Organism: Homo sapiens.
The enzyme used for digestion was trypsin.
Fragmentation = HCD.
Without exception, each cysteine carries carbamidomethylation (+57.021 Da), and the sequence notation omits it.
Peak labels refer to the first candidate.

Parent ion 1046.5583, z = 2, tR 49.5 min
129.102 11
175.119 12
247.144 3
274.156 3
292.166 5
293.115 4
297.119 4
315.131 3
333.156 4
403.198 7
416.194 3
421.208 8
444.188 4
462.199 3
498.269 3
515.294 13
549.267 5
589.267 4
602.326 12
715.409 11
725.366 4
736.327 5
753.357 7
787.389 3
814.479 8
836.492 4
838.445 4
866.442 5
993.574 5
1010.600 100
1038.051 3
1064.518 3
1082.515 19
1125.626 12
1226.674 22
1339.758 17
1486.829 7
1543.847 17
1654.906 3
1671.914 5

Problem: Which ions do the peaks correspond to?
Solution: y1 at 175.119; y4 at 515.294; y5 at 602.326; y6 at 715.409; y7 at 814.479; y9 at 1010.600; y10 at 1125.626; y11 at 1226.674; y12 at 1339.758; y13 at 1486.829; y14 at 1543.847; y15 at 1671.914; b2 at 292.166; b3 at 421.208; b4 at 549.267; b6 at 753.357; b7 at 866.442; b9 at 1082.515; y4-NH3 at 498.269; y9-NH3 at 993.574; b2-H2O at 274.156; b3-H2O at 403.198; b5-NH3 at 589.267; b6-NH3 at 736.327; a6 at 725.366; a7 at 838.445; prec-NH3²⁺ at 1038.051; internal-YE at 293.115; internal-EQG-H2O at 297.119; internal-EQG at 315.131; internal-QGF at 333.156; internal-EQGF at 462.199

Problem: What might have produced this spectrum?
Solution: KYEQGFITDPVVLSPKDR
Estimated confidence: 99%